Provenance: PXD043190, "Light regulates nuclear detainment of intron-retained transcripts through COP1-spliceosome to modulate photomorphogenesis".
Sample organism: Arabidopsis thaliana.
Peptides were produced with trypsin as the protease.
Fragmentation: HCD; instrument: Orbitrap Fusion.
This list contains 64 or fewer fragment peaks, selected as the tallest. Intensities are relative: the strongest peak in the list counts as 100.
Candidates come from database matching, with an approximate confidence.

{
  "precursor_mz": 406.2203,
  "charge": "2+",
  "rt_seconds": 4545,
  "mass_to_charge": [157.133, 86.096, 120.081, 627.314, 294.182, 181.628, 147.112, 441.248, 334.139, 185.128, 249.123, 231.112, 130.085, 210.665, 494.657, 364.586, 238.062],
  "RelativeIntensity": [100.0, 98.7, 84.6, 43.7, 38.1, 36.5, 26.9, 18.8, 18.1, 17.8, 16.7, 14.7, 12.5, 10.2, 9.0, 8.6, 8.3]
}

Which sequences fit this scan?
AIADFFK
Reliability: 90%
Lower-ranked matches: n/a

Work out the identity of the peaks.
m/z 86.096: L/I immonium
m/z 120.081: F immonium
m/z 130.085: y1-NH3
m/z 147.112: y1
m/z 157.133: a2
m/z 185.128: b2
m/z 294.182: y2
m/z 334.139: int ADF
m/z 441.248: y3
m/z 627.314: y5